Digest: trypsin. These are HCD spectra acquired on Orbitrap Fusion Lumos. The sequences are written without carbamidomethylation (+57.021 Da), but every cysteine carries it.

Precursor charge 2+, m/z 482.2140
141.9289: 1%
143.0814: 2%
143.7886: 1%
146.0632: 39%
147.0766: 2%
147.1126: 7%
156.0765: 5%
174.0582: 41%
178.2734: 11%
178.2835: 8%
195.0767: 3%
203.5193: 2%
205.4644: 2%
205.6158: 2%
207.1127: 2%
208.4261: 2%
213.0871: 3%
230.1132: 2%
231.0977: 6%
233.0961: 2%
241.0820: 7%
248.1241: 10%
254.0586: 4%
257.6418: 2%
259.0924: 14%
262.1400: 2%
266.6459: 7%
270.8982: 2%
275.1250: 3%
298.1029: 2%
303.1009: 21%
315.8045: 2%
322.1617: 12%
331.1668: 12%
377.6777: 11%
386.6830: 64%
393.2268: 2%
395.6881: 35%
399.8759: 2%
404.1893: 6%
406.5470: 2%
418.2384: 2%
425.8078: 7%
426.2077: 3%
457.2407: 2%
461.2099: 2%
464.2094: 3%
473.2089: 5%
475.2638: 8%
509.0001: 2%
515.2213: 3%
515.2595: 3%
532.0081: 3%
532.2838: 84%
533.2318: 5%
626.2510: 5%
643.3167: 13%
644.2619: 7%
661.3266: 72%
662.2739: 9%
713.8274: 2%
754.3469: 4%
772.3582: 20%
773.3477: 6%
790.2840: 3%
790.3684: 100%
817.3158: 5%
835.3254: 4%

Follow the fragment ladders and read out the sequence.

A precursor at m/z 482.2140 with charge 2+ means a neutral mass of 962.413 Da.

For the y series, read from the C-terminus and start from water plus a proton (19.018):
y1 147.1126: +128.0948 = K
y2 262.1400: +115.0274 = D
y3 418.2384: +156.0984 = R
y4 475.2638: +57.0254 = G
y5 532.2838: +57.0200 = G
y6 661.3266: +129.0428 = E
y7 790.3684: +129.0418 = E
Remaining mass between the last y ion and MH+: 173.05 = M with the terminal +42.01

Here is the b series, read from the N-terminus and starting from a proton (1.007):
b1 174.0582: +173.0509 = M with the terminal +42.01
b2 303.1009: +129.0427 = E
b 817.3158: +514.2149 = a gap that this step does not resolve
MH+ less water exceeds the last b ion by 128.09, corresponding to K

The matching peptide is (ac)-MEEGGRDK; 962.413 Da is its calculated mass.

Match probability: 99%
Ions assigned:
  147.1126 y1
  262.1400 y2
  418.2384 y3
  475.2638 y4
  532.2838 y5
  266.6459 y5^2
  661.3266 y6
  331.1668 y6^2
  790.3684 y7
  395.6881 y7^2
  174.0582 b1
  303.1009 b2
  817.3158 b7
  515.2595 y5-NH3
  257.6418 y5-H2O^2
  643.3167 y6-H2O
  322.1617 y6-H2O^2
  772.3582 y7-H2O
  773.3477 y7-NH3
  386.6830 y7-H2O^2
  146.0632 a1
  473.2089 prec-H2O^2
  231.0977 internal-EE-CO
  241.0820 internal-EE-H2O
  259.0924 internal-EE